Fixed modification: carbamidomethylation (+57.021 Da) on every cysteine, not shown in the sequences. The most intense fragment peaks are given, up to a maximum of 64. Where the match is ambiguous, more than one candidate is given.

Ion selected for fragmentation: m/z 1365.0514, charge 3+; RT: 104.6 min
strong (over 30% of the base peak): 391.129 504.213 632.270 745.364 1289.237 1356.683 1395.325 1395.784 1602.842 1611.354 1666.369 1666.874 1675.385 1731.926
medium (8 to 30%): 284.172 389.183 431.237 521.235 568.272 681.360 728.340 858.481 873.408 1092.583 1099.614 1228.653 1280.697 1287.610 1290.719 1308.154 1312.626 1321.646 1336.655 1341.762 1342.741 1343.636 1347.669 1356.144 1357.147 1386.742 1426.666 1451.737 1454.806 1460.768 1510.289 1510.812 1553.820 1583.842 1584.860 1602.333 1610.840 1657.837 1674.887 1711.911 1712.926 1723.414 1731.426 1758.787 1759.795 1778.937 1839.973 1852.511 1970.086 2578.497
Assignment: DQM(+15.99)LQIQNSTEPDPLLATLEKQEIIEQLLSNIFHK
Confidence: fairly confident, 90%
Other possibilities: nothing close
Modifications: oxidation on M3
Formula: C180H294N46O60S
Calculated monoisotopic mass: 4092.1089 Da
Precursor mass error: +5.7 ppm
Bonds covered: 15 of 34
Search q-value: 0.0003
Neutral mass: 4092.132 Da
Ion assignments:
y2 284.17
internal QM(+15.99)L 389.18
b3 391.13
y3 431.24
b4 504.21
b5-CH4SO 568.27
b5 632.27
b6-CH4SO 681.36
b6-NH3 728.34
b6 745.36
y7 858.48
b7 873.41
y9 1099.61
y10 1228.65
y22 2+ 1289.24
y11 1341.76
y24-NH3 2+ 1386.74
y27 2+ 1553.82
y28-NH3 2+ 1602.33
y28-NH3 2+ iso1 1602.84
y28 2+ 1610.84
y28 2+ iso1 1611.35
b29-NH3 2+ 1666.37
b29-NH3 2+ iso1 1666.87
b29 2+ 1674.89
b29 2+ iso1 1675.39
y14 1711.91
y14 iso1 1712.93
y30 2+ 1731.43
y30 2+ iso1 1731.93

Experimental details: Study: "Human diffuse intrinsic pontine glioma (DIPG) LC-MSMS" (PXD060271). Sample origin: Homo sapiens. The sample: material: cells; extract: anti-Flag immunoprecipitation. Proteins were digested with trypsin. Instrument: Q Exactive HF; fragmentation: HCD.